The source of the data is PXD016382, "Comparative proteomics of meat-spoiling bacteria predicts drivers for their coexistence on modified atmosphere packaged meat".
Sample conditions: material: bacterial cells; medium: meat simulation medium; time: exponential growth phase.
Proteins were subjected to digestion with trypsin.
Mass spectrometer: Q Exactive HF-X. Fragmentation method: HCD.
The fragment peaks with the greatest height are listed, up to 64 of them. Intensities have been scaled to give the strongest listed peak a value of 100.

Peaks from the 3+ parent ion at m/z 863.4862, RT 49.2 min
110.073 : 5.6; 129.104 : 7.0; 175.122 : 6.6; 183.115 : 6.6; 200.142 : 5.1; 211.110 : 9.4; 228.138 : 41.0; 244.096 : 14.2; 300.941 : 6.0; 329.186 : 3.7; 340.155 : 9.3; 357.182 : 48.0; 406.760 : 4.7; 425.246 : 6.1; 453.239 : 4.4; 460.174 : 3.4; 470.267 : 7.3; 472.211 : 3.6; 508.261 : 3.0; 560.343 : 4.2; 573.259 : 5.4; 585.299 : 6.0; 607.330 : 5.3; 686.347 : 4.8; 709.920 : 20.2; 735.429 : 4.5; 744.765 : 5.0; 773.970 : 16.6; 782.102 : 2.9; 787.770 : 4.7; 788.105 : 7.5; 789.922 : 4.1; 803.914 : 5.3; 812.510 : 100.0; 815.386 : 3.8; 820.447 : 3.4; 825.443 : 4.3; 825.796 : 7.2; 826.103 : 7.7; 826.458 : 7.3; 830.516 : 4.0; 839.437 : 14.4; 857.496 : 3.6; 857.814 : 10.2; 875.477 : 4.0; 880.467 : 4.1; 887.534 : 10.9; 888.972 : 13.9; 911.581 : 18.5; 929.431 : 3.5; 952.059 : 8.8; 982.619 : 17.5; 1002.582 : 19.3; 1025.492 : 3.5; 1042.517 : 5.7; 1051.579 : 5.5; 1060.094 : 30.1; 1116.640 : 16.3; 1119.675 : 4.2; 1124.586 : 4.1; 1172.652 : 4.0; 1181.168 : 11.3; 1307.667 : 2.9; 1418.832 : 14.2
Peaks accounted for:
175.122 y1 +R
812.510 y7
406.760 y7(2+)
911.581 y8 +V
982.619 y9 +A
1119.675 y10 +H
560.343 y10(2+)
1418.832 y13 +PTT
709.920 y13(2+)
773.970 y14(2+) +K
830.516 y15(2+) +I
887.534 y16(2+) +N
952.059 y17(2+) +E
1002.582 y18(2+) +T
1060.094 y19(2+) +D
1116.640 y20(2+) +L
744.765 y20(3+)
1181.168 y21(2+) +E
787.770 y21(3+)
825.796 y22(3+) +N
228.138 b2 +LN
357.182 b3 +E
470.267 b4 +L
585.299 b5 +D
686.347 b6 +T
815.386 b7 +E
929.431 b8 +N
1042.517 b9 +I
803.914 b14(2+)
839.437 b15(2+) +A
888.972 b16(2+) +V
1051.579 y19-17(2+)
1172.652 y21-17(2+)
211.110 b2-17
340.155 b3-17
453.239 b4-17
1025.492 b9-17
880.467 b16-17(2+)
200.142 a2
329.186 a3
857.814 precursor-17(3+)
244.096 int NE
460.174 int DTEN
472.211 int NELD
508.261 int PTTHA
607.330 int PTTHAV
110.073 Imm-H
788.105 y21(3+) isotope
Likeliest peptide: LNELDTENIKPTTHAVPLTNVLR (very strong)
Monoisotopic mass: 2587.3970 Da; Precursor mass error: +15.4 ppm; Explained intensity: 88%; Bond coverage: 15 of 22; Source protein: Aspartyl/glutamyl-tRNA(Asn/Gln) amidotransferase subunit C (gatC, A0A1D2KBY5); Residues: 42-64; Protein's organism: Brochothrix thermosphacta